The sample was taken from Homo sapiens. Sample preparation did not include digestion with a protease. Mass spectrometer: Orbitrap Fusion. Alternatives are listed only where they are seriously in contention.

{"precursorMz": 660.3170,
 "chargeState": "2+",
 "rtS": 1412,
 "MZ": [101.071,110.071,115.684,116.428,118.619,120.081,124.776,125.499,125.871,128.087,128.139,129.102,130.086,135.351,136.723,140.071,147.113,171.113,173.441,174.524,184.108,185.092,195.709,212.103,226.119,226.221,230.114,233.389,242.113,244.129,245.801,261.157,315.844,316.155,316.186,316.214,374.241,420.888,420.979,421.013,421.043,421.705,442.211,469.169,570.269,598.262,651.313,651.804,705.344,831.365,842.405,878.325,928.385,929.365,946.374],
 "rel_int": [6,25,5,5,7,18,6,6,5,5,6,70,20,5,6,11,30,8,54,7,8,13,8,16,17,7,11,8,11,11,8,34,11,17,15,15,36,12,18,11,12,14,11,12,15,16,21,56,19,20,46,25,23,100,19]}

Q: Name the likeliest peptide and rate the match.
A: QTFTHSEDLNK
Est. probability: 0.99
Competing matches: -

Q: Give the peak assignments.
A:
- 101.07: a1
- 110.07: imm(H)
- 120.08: imm(F)
- 129.10: y1-H2O
- 130.09: y1-NH3
- 147.11: y1
- 212.10: b2-H2O
- 230.11: b2
- 244.13: y2-NH3
- 261.16: y2
- 374.24: y3
- 421.71: y7^2
- 469.17: int HSED
- 598.26: b5-NH3
- 651.31: precursor-H2O^2
- 651.80: precursor-NH3^2
- 705.34: y6
- 831.37: b7
- 842.41: y7
- 928.39: b8-H2O
- 929.37: b8-NH3

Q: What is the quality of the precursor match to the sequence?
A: Compared with the calculated m/z (660.3149), the error amounts to +3.1 ppm.

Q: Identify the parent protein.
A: Zinc finger protein 217 (ZNF217, O75362), residues 72 to 82.

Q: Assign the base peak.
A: At m/z 929.365: b8-NH3, corresponding to the first 8 residues (QTFTHSED), charge 1+ after loss of ammonia.